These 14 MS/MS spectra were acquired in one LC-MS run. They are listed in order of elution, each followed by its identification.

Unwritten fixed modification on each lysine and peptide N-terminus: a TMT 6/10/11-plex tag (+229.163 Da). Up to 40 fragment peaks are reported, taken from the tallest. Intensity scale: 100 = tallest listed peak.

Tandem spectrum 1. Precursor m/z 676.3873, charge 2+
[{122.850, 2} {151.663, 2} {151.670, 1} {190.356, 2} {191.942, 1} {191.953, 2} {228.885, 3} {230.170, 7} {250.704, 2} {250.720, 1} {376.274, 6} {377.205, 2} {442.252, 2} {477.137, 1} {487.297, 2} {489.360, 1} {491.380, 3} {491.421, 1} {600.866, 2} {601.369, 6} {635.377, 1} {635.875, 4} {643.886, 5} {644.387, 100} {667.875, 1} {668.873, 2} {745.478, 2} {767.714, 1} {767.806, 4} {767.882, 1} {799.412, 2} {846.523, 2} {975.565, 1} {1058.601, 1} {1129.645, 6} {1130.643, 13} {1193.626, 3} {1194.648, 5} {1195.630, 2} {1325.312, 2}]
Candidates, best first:
1. M(ox)ETQQIK	high, 90%
Chemical formula: C52[13C]8H104N12[15N]2O18S | Precursor error: +1.3 ppm | Share of listed intensity explained: 60% | Precursor neutral mass: 1350.760 Da
Fragment assignments: 644.387 is p-CH4SO 2+, 230.170 is tag ion, 376.274 is y1, 799.412 is b5-CH4SO, 745.478 is y4, 442.252 is b2-CH4SO, 377.205 is b1, 846.523 is y5, 975.565 is y6, 667.875 is p-NH3 2+, 489.360 is y2

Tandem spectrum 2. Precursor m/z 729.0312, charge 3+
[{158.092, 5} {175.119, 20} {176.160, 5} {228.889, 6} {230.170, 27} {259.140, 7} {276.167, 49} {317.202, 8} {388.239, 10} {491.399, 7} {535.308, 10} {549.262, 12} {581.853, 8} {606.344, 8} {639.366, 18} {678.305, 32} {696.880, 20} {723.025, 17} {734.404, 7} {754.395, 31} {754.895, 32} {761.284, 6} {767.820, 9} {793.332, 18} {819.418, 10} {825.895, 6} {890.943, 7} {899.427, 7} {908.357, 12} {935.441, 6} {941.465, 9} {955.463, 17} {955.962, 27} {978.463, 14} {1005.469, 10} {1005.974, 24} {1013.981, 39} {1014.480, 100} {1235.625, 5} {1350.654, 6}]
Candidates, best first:
1. SAFAQAKDDDEGSETR	very high, 99%
Chemical formula: C85[13C]8H147N23[15N]2O35 | Precursor error: +0.8 ppm | Share of listed intensity explained: 62% | Precursor neutral mass: 2184.072 Da
Fragment assignments: 276.167 is y2, 678.305 is y6, 754.895 is b10 2+ isotope, 754.395 is b10 2+, 230.170 is tag ion, 955.962 is b14 2+ isotope, 175.119 is y1, 696.880 is b9 2+, 639.366 is b8 2+, 793.332 is y7, 955.463 is b14 2+, 723.025 is p-H2O 3+, 908.357 is y8, 549.262 is y5, 388.239 is b2, 535.308 is b3, 317.202 is b1, 606.344 is b4, 581.853 is b7 2+, 734.404 is b5, 890.943 is b13 2+, 899.427 is y14 2+, 259.140 is y2-NH3, 825.895 is y13 2+, 158.092 is y1-NH3

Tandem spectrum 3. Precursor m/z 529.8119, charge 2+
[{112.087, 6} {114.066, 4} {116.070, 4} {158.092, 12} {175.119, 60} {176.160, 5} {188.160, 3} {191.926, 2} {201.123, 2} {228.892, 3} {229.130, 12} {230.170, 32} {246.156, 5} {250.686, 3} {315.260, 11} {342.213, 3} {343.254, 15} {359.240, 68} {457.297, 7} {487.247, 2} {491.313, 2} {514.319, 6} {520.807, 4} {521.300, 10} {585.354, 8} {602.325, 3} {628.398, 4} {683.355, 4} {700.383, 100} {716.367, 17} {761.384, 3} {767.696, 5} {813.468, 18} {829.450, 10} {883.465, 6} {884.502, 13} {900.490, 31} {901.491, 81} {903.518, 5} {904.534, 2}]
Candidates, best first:
1. LNGADIAR	very high, 99%
Chemical formula: C42[13C]4H80N13[15N]O14 | Precursor error: +0.9 ppm | Share of listed intensity explained: 70% | From protein: Small ribosomal subunit protein uS3 (rpsC, A0A0E3CPD9) | Precursor neutral mass: 1057.609 Da
Fragment assignments: 700.383 is b5, 359.240 is y3, 175.119 is y1, 230.170 is tag ion, 813.468 is b6, 716.367 is y7, 343.254 is b1, 884.502 is b7, 158.092 is y1-NH3, 229.130 is y2-NH3, 315.260 is a1, 521.300 is p-NH3 2+, 585.354 is b4, 457.297 is b2, 514.319 is b3, 112.087 is immonium R-NH3, 246.156 is y2, 683.355 is b5-NH3, 520.807 is p-H2O 2+, 342.213 is y3-NH3, 602.325 is y6

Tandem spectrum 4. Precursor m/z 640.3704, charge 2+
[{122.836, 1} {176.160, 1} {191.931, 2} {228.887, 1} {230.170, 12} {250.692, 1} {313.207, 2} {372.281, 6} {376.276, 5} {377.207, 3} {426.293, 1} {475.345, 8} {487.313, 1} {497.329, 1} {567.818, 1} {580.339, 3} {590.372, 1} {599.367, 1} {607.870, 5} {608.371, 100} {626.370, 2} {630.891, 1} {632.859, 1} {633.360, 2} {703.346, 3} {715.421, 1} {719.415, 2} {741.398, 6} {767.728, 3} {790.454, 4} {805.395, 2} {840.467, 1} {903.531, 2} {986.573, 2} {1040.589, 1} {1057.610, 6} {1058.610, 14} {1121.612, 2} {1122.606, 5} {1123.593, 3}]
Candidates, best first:
1. M(ox)IAEDVK	high, 90%
Chemical formula: C50[13C]8H100N10[15N]2O17S | Precursor error: +0.3 ppm | Share of listed intensity explained: 68% | From protein: Cell division protein FtsZ (ftsZ, A0A508Z3R2) | Precursor neutral mass: 1278.726 Da
Fragment assignments: 608.371 is p-CH4SO 2+, 230.170 is tag ion, 475.345 is y2, 741.398 is b5-CH4SO, 376.276 is y1, 790.454 is y5, 377.207 is b1, 903.531 is y6, 719.415 is y4, 805.395 is b5, 626.370 is b4-CH4SO, 590.372 is y3, 497.329 is b3-CH4SO, 840.467 is b6-CH4SO, 426.293 is b2-CH4SO

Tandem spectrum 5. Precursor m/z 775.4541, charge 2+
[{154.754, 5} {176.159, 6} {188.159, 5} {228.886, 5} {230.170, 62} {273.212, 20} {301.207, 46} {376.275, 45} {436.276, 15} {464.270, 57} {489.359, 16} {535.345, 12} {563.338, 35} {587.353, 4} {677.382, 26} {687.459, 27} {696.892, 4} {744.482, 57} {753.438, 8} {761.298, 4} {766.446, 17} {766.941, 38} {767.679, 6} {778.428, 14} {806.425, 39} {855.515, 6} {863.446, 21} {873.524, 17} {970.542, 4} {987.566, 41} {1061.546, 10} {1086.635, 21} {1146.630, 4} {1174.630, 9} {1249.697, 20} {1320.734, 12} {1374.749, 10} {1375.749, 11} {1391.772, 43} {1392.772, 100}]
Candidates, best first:
1. AYVNEGPTLK	very high, 99%
Chemical formula: C65[13C]8H118N14[15N]2O20 | Precursor error: +1.2 ppm | Share of listed intensity explained: 75% | From protein: Large ribosomal subunit protein uL22 (rplV, A0AAX0JZN4) | Precursor neutral mass: 1548.894 Da
Fragment assignments: 230.170 is tag ion, 744.482 is y5, 464.270 is b2, 301.207 is b1, 376.275 is y1, 987.566 is y7, 806.425 is b5, 766.941 is p-NH3 2+, 563.338 is b3, 687.459 is y4, 677.382 is b4, 863.446 is b6, 1086.635 is y8, 1249.697 is y9, 273.212 is a1, 766.446 is p-H2O 2+, 873.524 is y6, 489.359 is y2, 436.276 is a2, 778.428 is a5, 535.345 is a3, 1061.546 is b8, 1174.630 is b9, 855.515 is y6-H2O, 1146.630 is a9, 970.542 is y7-NH3

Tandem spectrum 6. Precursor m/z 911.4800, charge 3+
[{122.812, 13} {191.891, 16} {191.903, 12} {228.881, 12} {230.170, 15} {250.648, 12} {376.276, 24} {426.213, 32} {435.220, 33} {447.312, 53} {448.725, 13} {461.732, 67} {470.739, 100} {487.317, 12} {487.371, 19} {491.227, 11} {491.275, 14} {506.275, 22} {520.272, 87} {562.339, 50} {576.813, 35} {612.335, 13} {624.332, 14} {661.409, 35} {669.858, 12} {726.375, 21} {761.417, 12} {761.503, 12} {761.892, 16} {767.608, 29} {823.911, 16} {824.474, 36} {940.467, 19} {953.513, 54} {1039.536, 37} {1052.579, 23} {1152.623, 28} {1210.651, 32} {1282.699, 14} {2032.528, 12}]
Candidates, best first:
1. AAHDSGTAVLANNAGTVEYVDAK	very high, 99%
Chemical formula: C112[13C]8H192N30[15N]2O40 | Precursor error: -0.0 ppm | Share of listed intensity explained: 76% | From protein: DNA-directed RNA polymerase subunit beta (rpoB, A0AAQ2MYH5) | Precursor neutral mass: 2731.418 Da
Fragment assignments: 470.739 is b8 2+, 520.272 is b9 2+, 461.732 is b8-H2O 2+, 953.513 is y6, 447.312 is y2, 562.339 is y3, 1039.536 is b9, 824.474 is y5, 661.409 is y4, 576.813 is b10 2+, 435.220 is b7 2+, 1210.651 is y9, 426.213 is b7-H2O 2+, 1152.623 is b10, 376.276 is y1, 1052.579 is y7, 726.375 is b13 2+, 940.467 is b8, 761.892 is b14 2+, 230.170 is tag ion, 624.332 is b4, 612.335 is b11 2+

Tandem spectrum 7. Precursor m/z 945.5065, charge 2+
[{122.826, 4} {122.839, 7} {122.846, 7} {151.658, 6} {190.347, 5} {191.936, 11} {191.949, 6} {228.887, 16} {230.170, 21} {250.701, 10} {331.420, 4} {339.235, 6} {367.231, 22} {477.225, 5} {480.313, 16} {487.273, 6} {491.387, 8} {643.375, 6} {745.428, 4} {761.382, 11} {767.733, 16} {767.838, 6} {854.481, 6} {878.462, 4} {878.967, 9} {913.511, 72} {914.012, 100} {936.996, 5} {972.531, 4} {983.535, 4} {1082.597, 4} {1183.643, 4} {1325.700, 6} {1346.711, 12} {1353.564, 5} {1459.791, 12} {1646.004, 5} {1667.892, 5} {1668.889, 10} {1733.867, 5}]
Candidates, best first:
1. HLYTVEM(ox)LGNVVGGR	high, 90%
Chemical formula: C80[13C]4H137N22[15N]O24S | Precursor error: -2.5 ppm | Share of listed intensity explained: 61% | Precursor neutral mass: 1888.998 Da
Fragment assignments: 914.012 is p-CH4SO 2+ isotope, 913.511 is p-CH4SO 2+, 367.231 is b1, 230.170 is tag ion, 480.313 is b2, 1346.711 is y13-CH4SO, 1459.791 is y14-CH4SO, 339.235 is a1, 854.481 is y9-CH4SO, 643.375 is b3, 936.996 is p-NH3 2+, 1183.643 is y12-CH4SO, 972.531 is b6, 1082.597 is y11-CH4SO

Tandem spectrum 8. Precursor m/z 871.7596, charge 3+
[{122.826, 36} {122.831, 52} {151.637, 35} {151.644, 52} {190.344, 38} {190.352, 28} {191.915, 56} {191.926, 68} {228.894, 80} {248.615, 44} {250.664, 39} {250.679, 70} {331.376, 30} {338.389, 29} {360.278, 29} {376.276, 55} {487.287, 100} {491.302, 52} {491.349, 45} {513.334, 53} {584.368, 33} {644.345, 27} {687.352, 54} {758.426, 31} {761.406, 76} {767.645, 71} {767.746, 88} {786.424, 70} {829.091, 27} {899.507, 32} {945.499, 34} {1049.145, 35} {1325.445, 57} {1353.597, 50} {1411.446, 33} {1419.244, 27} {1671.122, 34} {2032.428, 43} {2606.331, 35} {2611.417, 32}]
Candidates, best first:
1. ADEAAVIDM(ox)NDTLM(ox)DYAHK	high, 90%
Chemical formula: C105[13C]8H179N25[15N]2O39S2 | Precursor error: +2.5 ppm | Share of listed intensity explained: 19% | Precursor neutral mass: 2612.257 Da
Fragment assignments: 786.424 is b6, 376.276 is y1, 687.352 is b5, 513.334 is y2, 945.499 is y6-CH4SO, 584.368 is y3, 899.507 is b7, 758.426 is a6

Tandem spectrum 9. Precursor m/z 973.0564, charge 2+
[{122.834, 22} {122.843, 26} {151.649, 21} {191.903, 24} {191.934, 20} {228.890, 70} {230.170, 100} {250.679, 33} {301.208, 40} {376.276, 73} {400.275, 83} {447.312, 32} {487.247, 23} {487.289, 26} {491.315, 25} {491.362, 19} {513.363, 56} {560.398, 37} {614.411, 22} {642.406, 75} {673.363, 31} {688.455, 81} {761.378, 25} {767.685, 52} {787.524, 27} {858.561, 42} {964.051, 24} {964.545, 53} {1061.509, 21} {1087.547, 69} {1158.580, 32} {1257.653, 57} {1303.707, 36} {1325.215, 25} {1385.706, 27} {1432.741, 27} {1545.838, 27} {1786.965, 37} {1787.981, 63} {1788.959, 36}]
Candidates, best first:
1. AVLESNEDAVGALAK	very high, 99%
Chemical formula: C79[13C]8H147N19[15N]2O28 | Precursor error: +2.5 ppm | Share of listed intensity explained: 63% | Precursor neutral mass: 1944.098 Da
Fragment assignments: 230.170 is tag ion, 400.275 is b2, 688.455 is y5, 642.406 is b4, 376.276 is y1, 1087.547 is b8, 1257.653 is b10, 513.363 is b3, 964.545 is p-NH3 2+, 858.561 is y7, 301.208 is b1, 560.398 is y3, 1303.707 is y11, 1158.580 is b9, 447.312 is y2, 1385.706 is b12, 787.524 is y6, 1432.741 is y12, 1545.838 is y13, 964.051 is p-H2O 2+, 614.411 is y4-NH3

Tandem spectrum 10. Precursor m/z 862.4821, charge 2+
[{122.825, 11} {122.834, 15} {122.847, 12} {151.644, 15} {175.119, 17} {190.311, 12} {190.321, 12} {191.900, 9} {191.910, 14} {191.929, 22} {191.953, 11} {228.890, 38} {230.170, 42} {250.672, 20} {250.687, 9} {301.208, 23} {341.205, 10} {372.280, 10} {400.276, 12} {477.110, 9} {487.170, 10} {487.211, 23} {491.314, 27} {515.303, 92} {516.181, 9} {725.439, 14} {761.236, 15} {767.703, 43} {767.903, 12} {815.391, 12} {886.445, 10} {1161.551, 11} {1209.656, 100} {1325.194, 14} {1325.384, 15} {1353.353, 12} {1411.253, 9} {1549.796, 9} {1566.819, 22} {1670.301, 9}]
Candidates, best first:
1. AVDPLIAPQMFHR	very high, 99%
Chemical formula: C76[13C]4H127N20[15N]O19S | Precursor error: +3.1 ppm | Share of listed intensity explained: 41% | Precursor neutral mass: 1722.950 Da
Fragment assignments: 1209.656 is y10, 515.303 is b3, 230.170 is tag ion, 301.208 is b1, 175.119 is y1, 725.439 is b5, 400.276 is b2, 815.391 is y6, 372.280 is a2

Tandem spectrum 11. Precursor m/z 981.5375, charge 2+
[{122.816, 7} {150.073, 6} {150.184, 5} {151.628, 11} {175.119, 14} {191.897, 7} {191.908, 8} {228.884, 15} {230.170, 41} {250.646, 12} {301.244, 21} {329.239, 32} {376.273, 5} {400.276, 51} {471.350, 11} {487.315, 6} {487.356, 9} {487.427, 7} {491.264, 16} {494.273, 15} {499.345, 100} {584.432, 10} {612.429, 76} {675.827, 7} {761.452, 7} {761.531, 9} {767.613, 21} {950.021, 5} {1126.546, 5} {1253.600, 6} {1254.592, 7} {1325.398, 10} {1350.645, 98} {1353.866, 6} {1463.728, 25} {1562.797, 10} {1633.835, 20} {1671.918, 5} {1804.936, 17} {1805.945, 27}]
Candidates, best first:
1. VAVIPGASFGPGGEGYVR	high, 90%
Chemical formula: C87[13C]4H141N22[15N]O25 | Precursor error: +1.6 ppm | Share of listed intensity explained: 70% | Precursor neutral mass: 1961.060 Da
Fragment assignments: 499.345 is b3, 1350.645 is y14, 612.429 is b4, 400.276 is b2, 230.170 is tag ion, 329.239 is b1, 1463.728 is y15, 301.244 is a1, 1633.835 is y17, 494.273 is y4, 175.119 is y1, 471.350 is a3, 584.432 is a4, 1562.797 is y16, 675.827 is y14 2+, 1253.600 is y13

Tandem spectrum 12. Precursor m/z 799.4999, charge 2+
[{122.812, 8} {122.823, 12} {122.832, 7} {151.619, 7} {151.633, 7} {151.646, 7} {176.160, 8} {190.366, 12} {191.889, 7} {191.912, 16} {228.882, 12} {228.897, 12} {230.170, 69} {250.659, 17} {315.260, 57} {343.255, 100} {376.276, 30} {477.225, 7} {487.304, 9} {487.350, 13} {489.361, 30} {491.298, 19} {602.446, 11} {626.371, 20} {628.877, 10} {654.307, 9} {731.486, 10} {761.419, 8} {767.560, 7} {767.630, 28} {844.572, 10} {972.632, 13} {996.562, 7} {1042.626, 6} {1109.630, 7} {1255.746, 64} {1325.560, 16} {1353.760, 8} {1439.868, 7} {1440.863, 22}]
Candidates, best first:
1. IPADQLEILK	very high, 99%
Chemical formula: C68[13C]8H130N14[15N]2O20 | Precursor error: -0.2 ppm | Share of listed intensity explained: 60% | Precursor neutral mass: 1596.985 Da
Fragment assignments: 343.255 is b1, 230.170 is tag ion, 1255.746 is y9, 315.260 is a1, 376.276 is y1, 489.361 is y2, 626.371 is b4, 972.632 is y6, 602.446 is y3, 844.572 is y5, 731.486 is y4, 654.307 is int(PADQLE), 996.562 is b7, 1109.630 is b8

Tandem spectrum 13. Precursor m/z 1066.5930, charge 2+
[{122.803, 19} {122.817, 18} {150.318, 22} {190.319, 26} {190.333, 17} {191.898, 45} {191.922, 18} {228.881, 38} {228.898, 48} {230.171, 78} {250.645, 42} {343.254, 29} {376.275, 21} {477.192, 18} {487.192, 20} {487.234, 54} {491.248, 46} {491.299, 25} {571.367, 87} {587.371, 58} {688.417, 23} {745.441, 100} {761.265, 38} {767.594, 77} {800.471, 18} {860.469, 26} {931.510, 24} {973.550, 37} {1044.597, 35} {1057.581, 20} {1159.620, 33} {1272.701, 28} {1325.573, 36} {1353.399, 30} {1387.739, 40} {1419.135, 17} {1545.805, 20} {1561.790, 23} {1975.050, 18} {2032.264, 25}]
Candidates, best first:
1. LIDQTMIDLDGTPNK	very high, 99%
Chemical formula: C87[13C]8H160N20[15N]2O30S | Precursor error: +5.3 ppm | Share of listed intensity explained: 50% | From protein: Enolase (eno, A0A171JAF8) | Precursor neutral mass: 2131.171 Da
Fragment assignments: 745.441 is y5, 571.367 is b3, 230.171 is tag ion, 587.371 is y3, 1387.739 is b10, 973.550 is y7, 1044.597 is b7, 1159.620 is b8, 343.254 is b1, 1272.701 is b9, 860.469 is y6, 931.510 is b6, 1561.790 is y12, 688.417 is y4, 376.275 is y1, 1057.581 is p-H2O 2+, 1545.805 is b12, 800.471 is b5

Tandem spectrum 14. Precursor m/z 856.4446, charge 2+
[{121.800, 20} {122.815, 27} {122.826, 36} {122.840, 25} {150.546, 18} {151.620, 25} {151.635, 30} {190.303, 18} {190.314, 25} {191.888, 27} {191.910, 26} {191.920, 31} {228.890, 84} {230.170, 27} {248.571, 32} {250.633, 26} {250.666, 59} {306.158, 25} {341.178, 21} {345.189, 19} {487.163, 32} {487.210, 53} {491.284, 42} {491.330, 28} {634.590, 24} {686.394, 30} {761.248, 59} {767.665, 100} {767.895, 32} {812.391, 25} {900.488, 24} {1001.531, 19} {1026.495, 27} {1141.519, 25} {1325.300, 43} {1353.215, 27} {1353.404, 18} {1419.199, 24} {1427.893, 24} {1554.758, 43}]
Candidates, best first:
1. LLDDVDTLYEMR	high, 90%
Chemical formula: C72[13C]4H123N16[15N]O25S | Precursor error: +2.6 ppm | Share of listed intensity explained: 16% | Precursor neutral mass: 1710.875 Da
Fragment assignments: 686.394 is b4, 1026.495 is y8, 230.170 is tag ion, 306.158 is y2, 1141.519 is y9, 812.391 is y6, 900.488 is b6, 1001.531 is b7

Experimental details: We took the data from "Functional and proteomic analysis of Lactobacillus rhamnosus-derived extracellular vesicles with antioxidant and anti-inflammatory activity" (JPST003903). The biological source of the sample is Lacticaseibacillus rhamnosus. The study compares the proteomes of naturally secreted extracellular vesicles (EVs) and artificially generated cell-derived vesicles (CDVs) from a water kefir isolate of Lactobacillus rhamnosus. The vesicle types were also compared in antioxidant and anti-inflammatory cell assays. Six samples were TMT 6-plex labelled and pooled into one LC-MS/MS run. Experimental condition: strain: BS-Pro-8 (KCTC 15876BP); material: bacterial vesicles (extracellular vesicles and cell-derived vesicles, pooled); method: TMT 6-plex, nano-LC C18, Orbitrap Exploris 480; tmt channels: extracellular vesicles and cell-derived vesicles. Digested with trypsin. Note that fragmentation was by HCD.